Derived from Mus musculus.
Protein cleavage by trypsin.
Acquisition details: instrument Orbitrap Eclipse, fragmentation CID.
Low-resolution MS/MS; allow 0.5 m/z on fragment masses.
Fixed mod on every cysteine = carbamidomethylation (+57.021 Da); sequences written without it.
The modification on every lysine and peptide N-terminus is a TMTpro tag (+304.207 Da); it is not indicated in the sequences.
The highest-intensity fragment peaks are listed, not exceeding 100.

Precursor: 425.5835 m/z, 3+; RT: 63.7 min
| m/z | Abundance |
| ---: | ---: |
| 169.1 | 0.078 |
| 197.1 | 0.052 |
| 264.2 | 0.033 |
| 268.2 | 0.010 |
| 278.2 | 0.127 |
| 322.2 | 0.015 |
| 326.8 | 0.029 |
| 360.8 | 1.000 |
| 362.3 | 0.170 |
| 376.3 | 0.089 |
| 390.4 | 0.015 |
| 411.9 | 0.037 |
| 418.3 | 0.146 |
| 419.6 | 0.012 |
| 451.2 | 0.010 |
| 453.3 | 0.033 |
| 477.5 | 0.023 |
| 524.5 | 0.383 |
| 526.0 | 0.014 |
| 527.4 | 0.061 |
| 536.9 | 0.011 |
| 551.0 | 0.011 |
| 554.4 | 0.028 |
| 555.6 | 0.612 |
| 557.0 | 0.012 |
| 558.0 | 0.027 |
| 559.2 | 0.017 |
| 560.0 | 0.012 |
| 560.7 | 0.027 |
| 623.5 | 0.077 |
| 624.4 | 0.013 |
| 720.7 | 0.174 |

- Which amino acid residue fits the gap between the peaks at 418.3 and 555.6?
  The two peaks differ by 137.3; this matches histidine (H), residue mass 137.1.

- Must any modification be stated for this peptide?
  No modification to report.

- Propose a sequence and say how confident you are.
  {"LHPVAMFR": "99%"}

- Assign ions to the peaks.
  278.2 = b2(2+); 326.8 = b3(2+); 360.8 = y6(2+); 376.3 = b4(2+); 411.9 = b5(2+); 418.3 = b1; 453.3 = y3; 477.5 = b6(2+); 524.5 = y4; 527.4 = a2; 555.6 = b2; 623.5 = y5; 624.4 = y5+i; 720.7 = y6

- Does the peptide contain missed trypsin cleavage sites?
  Zero.

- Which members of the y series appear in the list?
  y3, y4, y5 and y6.